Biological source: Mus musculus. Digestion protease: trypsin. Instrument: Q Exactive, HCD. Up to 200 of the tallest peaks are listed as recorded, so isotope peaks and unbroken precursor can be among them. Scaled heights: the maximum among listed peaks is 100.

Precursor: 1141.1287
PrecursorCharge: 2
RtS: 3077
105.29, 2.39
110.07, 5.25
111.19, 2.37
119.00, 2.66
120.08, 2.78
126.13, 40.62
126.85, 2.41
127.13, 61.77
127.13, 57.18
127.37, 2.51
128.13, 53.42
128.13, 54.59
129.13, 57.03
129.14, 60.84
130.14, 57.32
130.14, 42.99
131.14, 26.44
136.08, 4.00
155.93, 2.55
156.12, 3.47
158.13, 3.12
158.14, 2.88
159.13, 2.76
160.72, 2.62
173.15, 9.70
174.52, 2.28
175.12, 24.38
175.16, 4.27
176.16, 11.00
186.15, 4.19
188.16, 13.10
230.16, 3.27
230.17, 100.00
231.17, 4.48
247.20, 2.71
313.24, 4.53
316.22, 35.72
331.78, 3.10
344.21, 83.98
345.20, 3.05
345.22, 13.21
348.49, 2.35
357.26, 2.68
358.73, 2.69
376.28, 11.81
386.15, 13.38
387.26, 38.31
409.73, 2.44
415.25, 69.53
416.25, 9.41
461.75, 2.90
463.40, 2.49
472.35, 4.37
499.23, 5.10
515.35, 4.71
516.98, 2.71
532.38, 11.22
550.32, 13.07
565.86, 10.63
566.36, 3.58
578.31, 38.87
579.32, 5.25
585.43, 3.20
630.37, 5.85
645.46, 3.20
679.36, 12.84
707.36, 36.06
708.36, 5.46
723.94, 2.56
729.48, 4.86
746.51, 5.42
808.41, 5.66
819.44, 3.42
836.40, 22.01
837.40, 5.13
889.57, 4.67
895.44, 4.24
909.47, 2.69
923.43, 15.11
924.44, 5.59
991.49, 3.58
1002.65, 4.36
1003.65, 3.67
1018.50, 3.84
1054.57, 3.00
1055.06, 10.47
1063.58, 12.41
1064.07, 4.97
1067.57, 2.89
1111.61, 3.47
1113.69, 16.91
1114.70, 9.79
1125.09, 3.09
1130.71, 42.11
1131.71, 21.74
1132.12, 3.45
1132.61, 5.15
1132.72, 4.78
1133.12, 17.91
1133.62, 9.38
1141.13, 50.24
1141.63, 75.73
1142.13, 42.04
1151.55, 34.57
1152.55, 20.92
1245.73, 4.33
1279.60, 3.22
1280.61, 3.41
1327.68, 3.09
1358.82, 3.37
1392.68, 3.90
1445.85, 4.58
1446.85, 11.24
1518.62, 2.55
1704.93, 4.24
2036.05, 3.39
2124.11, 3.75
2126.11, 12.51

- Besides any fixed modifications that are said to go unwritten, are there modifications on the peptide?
  Yes. Modification list: a TMT 6/10/11-plex tag on the N-terminus, methylation on E11 and a TMT 6/10/11-plex tag on K14.

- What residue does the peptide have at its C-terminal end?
  Arginine, written R.

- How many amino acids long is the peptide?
  15 amino acid residues.

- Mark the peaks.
  175.12: y1 +R; 532.38: y2 +K(tmt); 645.46: y3 +L; 746.51: y4 +T; 889.57: y5 +E(me); 1002.65: y6 +L; 1130.71: y7 +Q; 565.86: y7++; 1245.73: y8 +D; 1358.82: y9 +L; 1445.85: y10 +S; 344.21: b1 +(tmt)-N; 415.25: b2 +A; 578.31: b3 +Y; 707.36: b4 +E; 836.40: b5 +E; 923.43: b6 +S; 1151.55: b8 +LD; 1279.60: b9 +Q; 1392.68: b10 +L; 515.35: y2-NH3; 729.48: y4-NH3; 1113.69: y7-NH3; 1018.50: b7-H2O; 316.22: a1; 387.26: a2; 550.32: a3; 679.36: a4; 808.41: a5; 895.44: a6; 1132.12: precursor-H2O++; 1132.61: precursor-NH3++; 1141.13: precursor++; 136.08: immonium Y; 230.17: intact tag; 126.13: tag reporter; 127.13: tag reporter; 127.13: tag reporter; 128.13: tag reporter; 128.13: tag reporter; 129.13: tag reporter; 129.14: tag reporter; 130.14: tag reporter; 130.14: tag reporter; 131.14: tag reporter; 231.17: intact tag isotope; 345.22: b1 isotope; 416.25: b2 isotope; 566.36: y7++ isotope; 579.32: b3 isotope; 708.36: b4 isotope; 837.40: b5 isotope; 924.44: b6 isotope; 1003.65: y6 isotope; 1114.70: y7-NH3 isotope; 1131.71: y7 isotope; 1132.72: y7 2nd isotope; 1141.63: precursor++ isotope; 1142.13: precursor++ 2nd isotope; 1152.55: b8 isotope; 1280.61: b9 isotope

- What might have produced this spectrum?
  - (tmt)-NAYEESLDQLE(me)TLK(tmt)R: very likely, 90%

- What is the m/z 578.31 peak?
  The m/z 578.31 peak is b3, meaning the first 3 residues (NAY), charge 1+.

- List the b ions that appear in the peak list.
  b1, b2, b3, b4, b5, b6, b8, b9 and b10.

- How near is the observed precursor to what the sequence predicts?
  Against the calculated m/z of 1141.1256, the error is +2.7 ppm.